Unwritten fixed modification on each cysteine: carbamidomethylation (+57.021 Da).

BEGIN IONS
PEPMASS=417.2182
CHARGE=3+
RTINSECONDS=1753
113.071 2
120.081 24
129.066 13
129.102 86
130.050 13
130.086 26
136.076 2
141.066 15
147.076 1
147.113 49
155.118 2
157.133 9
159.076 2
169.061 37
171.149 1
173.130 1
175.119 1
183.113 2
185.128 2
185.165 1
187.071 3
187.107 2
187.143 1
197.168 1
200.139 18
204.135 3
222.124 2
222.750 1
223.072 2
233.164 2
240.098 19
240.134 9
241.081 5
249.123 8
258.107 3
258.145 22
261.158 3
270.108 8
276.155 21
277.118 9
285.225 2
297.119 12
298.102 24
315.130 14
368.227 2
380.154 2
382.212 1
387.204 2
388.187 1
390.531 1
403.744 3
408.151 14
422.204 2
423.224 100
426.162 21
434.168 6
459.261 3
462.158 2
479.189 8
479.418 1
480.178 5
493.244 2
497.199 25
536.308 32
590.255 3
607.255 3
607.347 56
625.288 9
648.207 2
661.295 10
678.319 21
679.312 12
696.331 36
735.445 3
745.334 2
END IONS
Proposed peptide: EGEQAKALFEK (0.50) / EGEQAKAIFEK (0.50)
Neutral mass: 1248.633 Da
Explained peaks for the first candidate:
120.081,Imm-F
129.102,y1-H2O
130.086,y1-NH3
147.113,y1
157.133,int AL-CO
159.076,a2
169.061,b2-H2O
185.128,int AL
187.071,b2
200.139,int AK
233.164,int LF-CO
240.098,int EQ-H2O
249.123,int FE-CO
258.107,int EQ
258.145,y2-H2O
261.158,int LF
276.155,y2
277.118,int FE
297.119,int GEQ-H2O
298.102,b3-H2O
315.130,int GEQ
368.227,y6++
403.744,y7++
423.224,y3
426.162,b4-H2O
459.261,y8-NH3++
497.199,b5-H2O
536.308,y4
607.347,y5
625.288,b6-H2O
696.331,b7-H2O
735.445,y6

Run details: Species of origin: Homo sapiens. Cleaved with trypsin. The fragmentation method was HCD.